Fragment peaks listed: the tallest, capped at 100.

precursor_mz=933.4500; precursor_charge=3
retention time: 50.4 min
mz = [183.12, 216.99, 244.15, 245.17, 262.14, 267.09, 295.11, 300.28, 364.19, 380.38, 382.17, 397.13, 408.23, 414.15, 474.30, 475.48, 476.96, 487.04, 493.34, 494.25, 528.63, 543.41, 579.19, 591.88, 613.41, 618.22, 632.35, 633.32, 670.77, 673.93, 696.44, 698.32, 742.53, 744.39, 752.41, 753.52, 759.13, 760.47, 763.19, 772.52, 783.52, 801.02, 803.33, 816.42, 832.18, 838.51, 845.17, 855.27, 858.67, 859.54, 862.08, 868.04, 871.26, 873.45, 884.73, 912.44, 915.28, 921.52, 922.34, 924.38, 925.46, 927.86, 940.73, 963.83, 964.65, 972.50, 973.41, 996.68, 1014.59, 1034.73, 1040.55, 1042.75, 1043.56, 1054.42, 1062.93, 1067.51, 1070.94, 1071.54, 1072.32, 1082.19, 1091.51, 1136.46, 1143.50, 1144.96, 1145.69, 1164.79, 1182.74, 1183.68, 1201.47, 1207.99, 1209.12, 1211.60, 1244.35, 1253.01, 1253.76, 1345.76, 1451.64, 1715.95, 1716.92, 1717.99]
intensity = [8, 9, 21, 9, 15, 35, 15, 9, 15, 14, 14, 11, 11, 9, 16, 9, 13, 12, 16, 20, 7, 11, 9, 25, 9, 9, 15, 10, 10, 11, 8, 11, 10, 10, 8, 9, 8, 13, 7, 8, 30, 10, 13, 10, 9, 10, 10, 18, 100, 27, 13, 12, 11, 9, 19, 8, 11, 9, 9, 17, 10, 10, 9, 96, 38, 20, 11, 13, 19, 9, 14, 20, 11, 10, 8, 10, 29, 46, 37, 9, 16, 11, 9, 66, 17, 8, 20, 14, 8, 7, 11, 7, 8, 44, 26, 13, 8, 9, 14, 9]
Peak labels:
y2 244.15
y5 632.35
y6 760.47
y8 972.50
y8^2 487.04
y9^2 543.41
y10 1182.74
y10^2 591.88
y13^2 752.41
y15 1715.95
y15^2 858.67
y16^2 915.28
y17^2 963.83
y19^2 1042.75
y20^2 1071.54
y21^2 1144.96
y22^2 1209.12
y23^2 1253.01
b2 295.11
b3 382.17
b8 873.45
y9-18 1067.51
y10-18 1164.79
b3-18 364.19
b8-18 855.27
b14-18 1451.64
a2 267.09
y8 M+1 973.41
y10 M+1 1183.68
Best hit: MYSEFGGTPIPDSSFPLPDKPYQPK (very strong, 99%)
Modified residues: none | Chemical formula: C130H188N28O39S | Precursor error: -1.0 ppm | Bonds covered: 15 of 24 | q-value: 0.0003 | Protein: Glucanase (Ccel_0734, B8I7V6) | Protein positions: 493-517 | Protein's organism: Ruminiclostridium cellulolyticum

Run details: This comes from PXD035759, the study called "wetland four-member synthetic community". Sample conditions: organism: Ruminiclostridium cellulolyticum + Desulfovibrio vulgaris + Methanospirillum hungatei + Methanosaeta concilii; strain: H10 + Hildenborough + JF-1 + GP6; material: cells (quad-culture cell pellet); medium: modified VM medium with 10 g/L cellulose. Protein cleavage by trypsin. Measured on LTQ Orbitrap Elite (HCD). Expect fragment mass errors of up to 0.5 m/z.